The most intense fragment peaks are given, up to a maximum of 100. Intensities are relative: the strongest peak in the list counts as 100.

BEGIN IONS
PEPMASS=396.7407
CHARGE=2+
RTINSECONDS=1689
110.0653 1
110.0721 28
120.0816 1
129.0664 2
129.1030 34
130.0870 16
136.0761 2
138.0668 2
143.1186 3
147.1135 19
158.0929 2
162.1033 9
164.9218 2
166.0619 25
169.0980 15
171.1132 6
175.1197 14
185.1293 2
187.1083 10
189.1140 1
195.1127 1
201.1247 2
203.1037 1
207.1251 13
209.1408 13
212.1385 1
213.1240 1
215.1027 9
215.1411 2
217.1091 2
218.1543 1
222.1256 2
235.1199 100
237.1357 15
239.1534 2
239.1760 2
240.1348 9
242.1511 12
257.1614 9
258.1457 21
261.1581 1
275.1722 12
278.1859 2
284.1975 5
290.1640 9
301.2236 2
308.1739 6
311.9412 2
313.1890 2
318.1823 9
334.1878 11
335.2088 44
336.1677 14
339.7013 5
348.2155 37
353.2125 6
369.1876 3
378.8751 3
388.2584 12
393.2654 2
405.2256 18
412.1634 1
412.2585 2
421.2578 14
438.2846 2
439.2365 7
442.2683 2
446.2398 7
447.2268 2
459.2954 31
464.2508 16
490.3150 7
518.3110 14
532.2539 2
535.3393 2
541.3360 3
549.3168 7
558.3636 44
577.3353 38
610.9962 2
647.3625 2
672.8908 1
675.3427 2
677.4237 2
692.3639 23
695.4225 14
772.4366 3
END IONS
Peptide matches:
#1 PHVALQK | 99%
Modifications: none
Monoisotopic mass: 791.4654 Da
Explained intensity: 61%
Bond coverage: 6 of 6
Protein match: Leucine-rich repeat neuronal protein 3 (LRRN3, Q9H3W5)
Taxon: Homo sapiens
Measured neutral mass: 791.467 Da
Order taken from the database: none
Assigned peaks: 147.1135 is y1, 275.1722 is y2, 388.2584 is y3, 459.2954 is y4, 558.3636 is y5, 695.4225 is y6, 348.2155 is y6^2, 235.1199 is b2, 334.1878 is b3, 405.2256 is b4, 518.3110 is b5, 129.1030 is y1-H2O, 130.0870 is y1-NH3, 257.1614 is y2-H2O, 258.1457 is y2-NH3, 442.2683 is y4-NH3, 541.3360 is y5-NH3, 339.7013 is y6-NH3^2, 217.1091 is b2-H2O, 207.1251 is a2, 490.3150 is a5, 143.1186 is VA-CO internal, 171.1132 is VA internal, 185.1293 is AL internal, 209.1408 is HV-CO internal, 237.1357 is HV internal, 242.1511 is LQ internal, 284.1975 is VAL internal, 308.1739 is HVA internal, 313.1890 is ALQ internal, 412.2585 is VALQ internal, 421.2578 is HVAL internal, 110.0721 is immonium H

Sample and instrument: This one is from Homo sapiens. Fragmentation type: HCD.